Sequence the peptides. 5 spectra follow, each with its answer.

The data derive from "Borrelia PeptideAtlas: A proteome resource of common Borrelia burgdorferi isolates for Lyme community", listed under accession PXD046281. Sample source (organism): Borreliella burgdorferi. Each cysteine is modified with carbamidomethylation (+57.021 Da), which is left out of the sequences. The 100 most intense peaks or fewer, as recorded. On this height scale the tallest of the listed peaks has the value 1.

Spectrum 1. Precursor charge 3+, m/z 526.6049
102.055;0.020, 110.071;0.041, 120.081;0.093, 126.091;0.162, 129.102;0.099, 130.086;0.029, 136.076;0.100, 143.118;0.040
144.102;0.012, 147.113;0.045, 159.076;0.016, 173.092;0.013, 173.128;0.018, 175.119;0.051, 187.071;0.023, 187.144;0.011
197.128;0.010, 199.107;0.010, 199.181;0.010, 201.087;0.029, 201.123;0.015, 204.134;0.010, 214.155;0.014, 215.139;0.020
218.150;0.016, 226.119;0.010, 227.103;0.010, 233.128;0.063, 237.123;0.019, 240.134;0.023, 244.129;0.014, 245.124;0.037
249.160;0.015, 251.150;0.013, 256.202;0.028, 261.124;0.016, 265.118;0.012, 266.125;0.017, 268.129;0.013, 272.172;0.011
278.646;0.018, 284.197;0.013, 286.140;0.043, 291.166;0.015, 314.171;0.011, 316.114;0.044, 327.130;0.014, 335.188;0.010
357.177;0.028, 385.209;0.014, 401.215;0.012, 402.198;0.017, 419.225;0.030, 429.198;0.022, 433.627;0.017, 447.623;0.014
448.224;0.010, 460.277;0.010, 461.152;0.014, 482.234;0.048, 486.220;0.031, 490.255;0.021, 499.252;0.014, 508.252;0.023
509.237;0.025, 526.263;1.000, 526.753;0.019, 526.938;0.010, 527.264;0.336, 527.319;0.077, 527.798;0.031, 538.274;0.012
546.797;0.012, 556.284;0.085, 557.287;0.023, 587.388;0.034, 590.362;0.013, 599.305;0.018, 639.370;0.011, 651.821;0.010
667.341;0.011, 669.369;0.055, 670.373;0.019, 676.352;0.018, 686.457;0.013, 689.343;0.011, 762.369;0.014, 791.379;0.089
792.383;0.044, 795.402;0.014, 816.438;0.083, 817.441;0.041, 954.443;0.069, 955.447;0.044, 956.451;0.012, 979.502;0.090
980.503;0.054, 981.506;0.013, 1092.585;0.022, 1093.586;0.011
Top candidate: (+42.01)-KDAEIYFIHQSGK
P(correct): 99%
Mods: acetylation on the N-terminus | Calculated mass: 1576.7886 Da | Matched intensity: 32% | Bond coverage: 11 of 12 | Residues the ladder does not order: K1-D2
Interpreted peaks: 102.055 is imm. E | 110.071 is imm. H | 120.081 is imm. F | 129.102 is y(1)-18 | 130.086 is y(1)-17 | 136.076 is imm. Y | 143.118 is a(1) | 147.113 is y(1) | 204.134 is y(2) | 268.129 is b(2)-18 | 278.646 is y(5)(2+) | 286.140 is b(2) | 291.166 is y(3) | 314.171 is internal-AEI | 316.114 is internal-DAE | 335.188 is y(6)(2+) | 357.177 is b(3) | 401.215 is y(4)-18 | 402.198 is y(4)-17 | 419.225 is y(4) | 429.198 is internal-DAEI | 486.220 is b(4) | 490.255 is y(8)(2+) | 538.274 is y(5)-18 | 546.797 is y(9)(2+) | 556.284 is y(5) | 557.287 is y(5) isotope | 599.305 is b(5) | 669.369 is y(6) | 670.373 is y(6) isotope | 762.369 is b(6) | 816.438 is y(7) | 817.441 is y(7) isotope | 979.502 is y(8) | 980.503 is y(8) isotope | 981.506 is y(8) 2nd isotope | 1092.585 is y(9) | 1093.586 is y(9) isotope

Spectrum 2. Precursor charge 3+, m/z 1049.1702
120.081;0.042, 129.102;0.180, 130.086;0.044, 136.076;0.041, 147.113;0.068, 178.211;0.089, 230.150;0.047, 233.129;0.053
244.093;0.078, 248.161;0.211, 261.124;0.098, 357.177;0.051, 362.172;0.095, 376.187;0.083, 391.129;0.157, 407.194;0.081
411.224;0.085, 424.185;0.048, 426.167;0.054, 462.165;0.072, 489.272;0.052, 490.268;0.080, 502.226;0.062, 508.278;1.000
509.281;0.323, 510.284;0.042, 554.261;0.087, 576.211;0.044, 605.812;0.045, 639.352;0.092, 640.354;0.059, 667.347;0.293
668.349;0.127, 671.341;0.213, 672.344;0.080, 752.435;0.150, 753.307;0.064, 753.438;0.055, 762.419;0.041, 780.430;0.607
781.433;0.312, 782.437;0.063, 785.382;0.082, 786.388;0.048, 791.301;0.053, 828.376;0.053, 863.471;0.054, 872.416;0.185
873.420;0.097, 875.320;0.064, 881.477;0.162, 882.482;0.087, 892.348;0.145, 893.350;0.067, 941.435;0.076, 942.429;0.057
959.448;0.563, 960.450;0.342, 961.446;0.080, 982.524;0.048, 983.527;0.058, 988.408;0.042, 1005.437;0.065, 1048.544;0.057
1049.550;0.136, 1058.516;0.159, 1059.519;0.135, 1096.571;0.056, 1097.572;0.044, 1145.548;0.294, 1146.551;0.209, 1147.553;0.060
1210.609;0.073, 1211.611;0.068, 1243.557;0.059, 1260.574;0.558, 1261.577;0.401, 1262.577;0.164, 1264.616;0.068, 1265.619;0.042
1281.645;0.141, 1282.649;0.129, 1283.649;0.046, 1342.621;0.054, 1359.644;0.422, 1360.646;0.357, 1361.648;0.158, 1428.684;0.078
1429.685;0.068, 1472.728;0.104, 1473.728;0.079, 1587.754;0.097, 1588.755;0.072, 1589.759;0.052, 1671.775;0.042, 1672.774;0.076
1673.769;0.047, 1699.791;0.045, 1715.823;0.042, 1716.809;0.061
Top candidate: KYDFLITTNNAM(+15.99)QDIVDSVSSNYPYTK at M+2
P(correct): 99%
Mods: oxidation on M12 | Calculated mass: 3142.4805 Da | Matched intensity: 92% | Bond coverage: 24 of 26 | Residues the ladder does not order: K1-D3
Interpreted peaks: 120.081 is imm. F | 129.102 is y(1)-18 | 130.086 is y(1)-17 | 136.076 is imm. Y | 147.113 is y(1) | 230.150 is y(2)-18 | 233.129 is internal-YP-28 | 244.093 is internal-QD | 248.161 is y(2) | 261.124 is internal-YP | 357.177 is internal-QDI | 362.172 is internal-PYT | 376.187 is internal-DFL | 391.129 is internal-M(+15.99)QD | 407.194 is b(3) | 411.224 is y(3) | 424.185 is internal-YPY | 426.167 is internal-YDF | 462.165 is internal-AM(+15.99)QD | 489.272 is internal-DFLI | 490.268 is y(4)-18 | 508.278 is y(4) | 509.281 is y(4) isotope | 510.284 is y(4) 2nd isotope | 554.261 is b(4) | 605.812 is b(10)(2+) | 639.352 is a(5) | 640.354 is a(5) isotope | 667.347 is b(5) | 668.349 is b(5) isotope | 671.341 is y(5) | 672.344 is y(5) isotope | 752.435 is a(6) | 753.438 is a(6) isotope | 762.419 is b(6)-18 | 780.430 is b(6) | 781.433 is b(6) isotope | 782.437 is b(6) 2nd isotope | 785.382 is y(6) | 786.388 is y(6) isotope | 863.471 is b(7)-18 | 872.416 is y(7) | 873.420 is y(7) isotope | 881.477 is b(7) | 882.482 is b(7) isotope | 941.435 is y(8)-18 | 942.429 is y(8)-18 isotope | 959.448 is y(8) | 960.450 is y(8) isotope | 961.446 is y(8) 2nd isotope | 982.524 is b(8) | 983.527 is b(8) isotope | 1058.516 is y(9) | 1059.519 is y(9) isotope | 1096.571 is b(9) | 1097.572 is b(9) isotope | 1145.548 is y(10) | 1146.551 is y(10) isotope | 1147.553 is y(10) 2nd isotope | 1210.609 is b(10) | 1211.611 is b(10) isotope | 1243.557 is y(11)-17 | 1260.574 is y(11) | 1261.577 is y(11) isotope | 1262.577 is y(11) 2nd isotope | 1264.616 is b(11)-17 | 1265.619 is b(11)-17 isotope | 1281.645 is b(11) | 1282.649 is b(11) isotope | 1283.649 is b(11) 2nd isotope | 1342.621 is y(12)-17 | 1359.644 is y(12) | 1360.646 is y(12) isotope | 1361.648 is y(12) 2nd isotope | 1428.684 is b(12) | 1429.685 is b(12) isotope | 1472.728 is y(13) | 1473.728 is y(13) isotope | 1587.754 is y(14) | 1588.755 is y(14) isotope | 1589.759 is y(14) 2nd isotope | 1671.775 is b(14) | 1672.774 is b(14) isotope | 1673.769 is b(14) 2nd isotope | 1715.823 is y(15) | 1716.809 is y(15) isotope

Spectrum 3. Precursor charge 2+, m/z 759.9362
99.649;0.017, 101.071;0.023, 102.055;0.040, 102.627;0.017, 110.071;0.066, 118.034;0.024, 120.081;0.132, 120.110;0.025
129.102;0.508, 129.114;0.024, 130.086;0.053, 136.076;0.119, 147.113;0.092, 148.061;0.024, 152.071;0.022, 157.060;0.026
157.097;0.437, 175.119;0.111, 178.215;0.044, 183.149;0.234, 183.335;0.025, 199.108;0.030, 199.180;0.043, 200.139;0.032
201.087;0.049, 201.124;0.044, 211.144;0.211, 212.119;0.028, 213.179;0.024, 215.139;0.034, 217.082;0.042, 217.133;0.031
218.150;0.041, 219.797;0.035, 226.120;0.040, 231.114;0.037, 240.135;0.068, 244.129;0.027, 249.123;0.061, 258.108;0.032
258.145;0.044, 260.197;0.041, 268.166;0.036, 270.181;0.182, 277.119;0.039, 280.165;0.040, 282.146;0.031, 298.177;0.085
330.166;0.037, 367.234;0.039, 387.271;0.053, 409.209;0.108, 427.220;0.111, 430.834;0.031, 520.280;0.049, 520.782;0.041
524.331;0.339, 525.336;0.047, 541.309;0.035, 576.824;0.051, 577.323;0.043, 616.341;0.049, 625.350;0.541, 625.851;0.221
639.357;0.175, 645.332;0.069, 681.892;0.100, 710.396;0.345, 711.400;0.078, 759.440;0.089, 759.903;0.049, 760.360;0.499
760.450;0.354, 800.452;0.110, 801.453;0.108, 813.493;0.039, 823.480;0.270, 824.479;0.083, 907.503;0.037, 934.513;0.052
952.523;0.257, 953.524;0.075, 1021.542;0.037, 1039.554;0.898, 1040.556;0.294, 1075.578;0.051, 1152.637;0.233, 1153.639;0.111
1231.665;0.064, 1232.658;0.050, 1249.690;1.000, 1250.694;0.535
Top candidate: (+42.01)-ILPLSEIADHVLR at M+1
P(correct): 90%
Mods: acetylation on the N-terminus | Calculated mass: 1516.8613 Da | Matched intensity: 63% | Bond coverage: 11 of 12 | Residues the ladder does not order: V11-L12
Interpreted peaks: 102.055 is imm. E | 110.071 is imm. H | 129.114 is imm. R | 175.119 is y(1) | 183.149 is internal-LP-28 | 201.124 is internal-LS | 211.144 is internal-LP | 217.082 is internal-SE | 280.165 is internal-PLS-18 | 298.177 is internal-PLS | 330.166 is internal-LSE | 387.271 is y(3) | 427.220 is internal-PLSE | 520.280 is y(9)(2+) | 520.782 is y(9)(2+) isotope | 524.331 is y(4) | 525.336 is y(4) isotope | 576.824 is y(10)(2+) | 577.323 is y(10)(2+) isotope | 616.341 is y(11)-18(2+) | 625.350 is y(11)(2+) | 625.851 is y(11)(2+) isotope | 639.357 is y(5) | 681.892 is y(12)(2+) | 710.396 is y(6) | 711.400 is y(6) isotope | 759.440 is p(2+) | 823.480 is y(7) | 824.479 is y(7) isotope | 934.513 is y(8)-18 | 952.523 is y(8) | 953.524 is y(8) isotope | 1021.542 is y(9)-18 | 1039.554 is y(9) | 1040.556 is y(9) isotope | 1152.637 is y(10) | 1153.639 is y(10) isotope | 1249.690 is y(11) | 1250.694 is y(11) isotope

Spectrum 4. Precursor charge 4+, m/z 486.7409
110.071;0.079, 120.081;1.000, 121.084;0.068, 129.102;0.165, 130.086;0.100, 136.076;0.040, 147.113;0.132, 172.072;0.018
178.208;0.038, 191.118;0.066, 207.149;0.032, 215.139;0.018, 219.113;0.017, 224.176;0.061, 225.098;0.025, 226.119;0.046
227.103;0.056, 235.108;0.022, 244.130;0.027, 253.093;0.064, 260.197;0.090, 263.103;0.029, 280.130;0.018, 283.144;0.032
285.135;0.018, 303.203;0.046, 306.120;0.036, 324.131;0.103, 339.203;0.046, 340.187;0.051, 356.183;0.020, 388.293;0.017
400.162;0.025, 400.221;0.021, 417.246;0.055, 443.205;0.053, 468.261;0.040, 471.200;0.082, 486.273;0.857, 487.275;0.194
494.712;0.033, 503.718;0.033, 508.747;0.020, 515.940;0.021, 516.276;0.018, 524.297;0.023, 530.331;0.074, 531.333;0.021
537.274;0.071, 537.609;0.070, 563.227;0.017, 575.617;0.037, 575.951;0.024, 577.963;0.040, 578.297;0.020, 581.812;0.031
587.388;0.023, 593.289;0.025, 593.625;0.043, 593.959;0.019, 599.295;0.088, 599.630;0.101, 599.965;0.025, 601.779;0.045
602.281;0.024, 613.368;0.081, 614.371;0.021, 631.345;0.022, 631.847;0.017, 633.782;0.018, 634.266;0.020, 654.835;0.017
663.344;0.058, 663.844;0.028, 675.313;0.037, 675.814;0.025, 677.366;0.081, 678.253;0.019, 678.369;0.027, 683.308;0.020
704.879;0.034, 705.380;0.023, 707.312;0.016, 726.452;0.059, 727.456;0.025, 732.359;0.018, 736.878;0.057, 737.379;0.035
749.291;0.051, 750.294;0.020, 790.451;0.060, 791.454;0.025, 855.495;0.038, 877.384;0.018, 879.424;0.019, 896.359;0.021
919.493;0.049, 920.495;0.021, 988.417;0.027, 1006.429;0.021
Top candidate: FADHFYDKEIM(+15.99)INGVK at M+1
P(correct): 99%
Mods: oxidation on M11 | Calculated mass: 1941.9295 Da | Matched intensity: 60% | Bond coverage: 14 of 15 | Residues the ladder does not order: G14-V15
Interpreted peaks: 110.071 is imm. H | 120.081 is imm. F | 121.084 is imm. F isotope | 129.102 is y(1)-18 | 130.086 is y(1)-17 | 136.076 is imm. Y | 147.113 is y(1) | 172.072 is internal-NG | 191.118 is a(2) | 219.113 is b(2) | 225.098 is internal-DH-28 | 244.130 is internal-DK | 253.093 is internal-DH | 285.135 is internal-HF | 303.203 is y(3) | 324.131 is internal-ADH | 400.162 is internal-DHF | 400.221 is y(4)-17 | 417.246 is y(4) | 443.205 is a(4) | 471.200 is b(4) | 524.297 is y(9)(2+) | 530.331 is y(5) | 531.333 is y(5) isotope | 537.274 is y(13)(3+) | 537.609 is y(13)(3+) isotope | 563.227 is internal-DHFY | 575.617 is y(14)(3+) | 575.951 is y(14)(3+) isotope | 581.812 is y(10)(2+) | 599.295 is y(15)(3+) | 599.630 is y(15)(3+) isotope | 599.965 is y(15)(3+) 2nd isotope | 613.368 is y(6)-64 | 614.371 is y(6)-64 isotope | 631.345 is y(11)-64(2+) | 631.847 is y(11)-64(2+) isotope | 654.835 is y(11)-17(2+) | 663.344 is y(11)(2+) | 663.844 is y(11)(2+) isotope | 677.366 is y(6) | 678.369 is y(6) isotope | 704.879 is y(12)-64(2+) | 705.380 is y(12)-64(2+) isotope | 707.312 is b(11)(2+) | 726.452 is y(7)-64 | 727.456 is y(7)-64 isotope | 736.878 is y(12)(2+) | 737.379 is y(12)(2+) isotope | 790.451 is y(7) | 791.454 is y(7) isotope | 855.495 is y(8)-64 | 896.359 is b(7) | 919.493 is y(8) | 920.495 is y(8) isotope

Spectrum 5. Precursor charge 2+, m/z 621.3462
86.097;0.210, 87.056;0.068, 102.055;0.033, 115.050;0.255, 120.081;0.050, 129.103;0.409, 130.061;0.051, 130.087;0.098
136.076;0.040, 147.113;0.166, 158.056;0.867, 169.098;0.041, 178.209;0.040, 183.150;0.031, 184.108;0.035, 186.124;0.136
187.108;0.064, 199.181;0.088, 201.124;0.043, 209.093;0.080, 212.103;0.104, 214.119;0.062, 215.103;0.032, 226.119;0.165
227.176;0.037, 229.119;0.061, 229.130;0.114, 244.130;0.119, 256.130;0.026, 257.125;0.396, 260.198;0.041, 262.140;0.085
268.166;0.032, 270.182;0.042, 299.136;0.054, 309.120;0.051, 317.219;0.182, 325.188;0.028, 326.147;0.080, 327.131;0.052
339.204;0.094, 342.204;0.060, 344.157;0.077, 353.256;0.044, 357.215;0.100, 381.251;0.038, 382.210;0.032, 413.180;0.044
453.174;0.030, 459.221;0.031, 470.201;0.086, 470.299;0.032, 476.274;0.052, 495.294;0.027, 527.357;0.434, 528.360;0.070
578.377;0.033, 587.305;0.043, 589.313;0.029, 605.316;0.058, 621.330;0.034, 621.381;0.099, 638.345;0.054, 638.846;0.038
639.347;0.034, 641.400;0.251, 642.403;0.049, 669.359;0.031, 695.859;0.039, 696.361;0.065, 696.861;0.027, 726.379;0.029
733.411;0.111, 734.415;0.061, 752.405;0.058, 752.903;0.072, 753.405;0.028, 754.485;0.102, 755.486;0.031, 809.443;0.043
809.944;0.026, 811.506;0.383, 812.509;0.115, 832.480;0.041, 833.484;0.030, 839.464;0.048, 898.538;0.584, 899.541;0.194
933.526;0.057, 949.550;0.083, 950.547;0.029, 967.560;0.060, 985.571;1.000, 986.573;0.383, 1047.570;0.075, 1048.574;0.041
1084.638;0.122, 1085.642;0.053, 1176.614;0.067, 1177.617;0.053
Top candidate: (+42.01)-N(+0.98)VSSGINPIGIK
P(correct): 85%
Mods: acetylation on the N-terminus and deamidation on N1 | Calculated mass: 1240.6663 Da | Matched intensity: 51% | Bond coverage: 10 of 11 | Residues the ladder does not order: P8-I9
Interpreted peaks: 86.097 is imm. L/I | 87.056 is imm. N | 129.103 is y(1)-18 | 130.087 is y(1)-17 | 147.113 is y(1) | 169.098 is internal-VS-18 | 184.108 is internal-NP-28 | 187.108 is internal-VS | 212.103 is internal-NP | 229.119 is a(2) | 260.198 is y(2) | 268.166 is internal-PIG | 317.219 is y(3) | 325.188 is internal-INP | 381.251 is internal-PIGI | 382.210 is internal-GINP | 527.357 is y(5) | 528.360 is y(5) isotope | 641.400 is y(6) | 642.403 is y(6) isotope | 754.485 is y(7) | 755.486 is y(7) isotope | 811.506 is y(8) | 812.509 is y(8) isotope | 898.538 is y(9) | 899.541 is y(9) isotope | 967.560 is y(10)-18 | 985.571 is y(10) | 986.573 is y(10) isotope | 1084.638 is y(11) | 1085.642 is y(11) isotope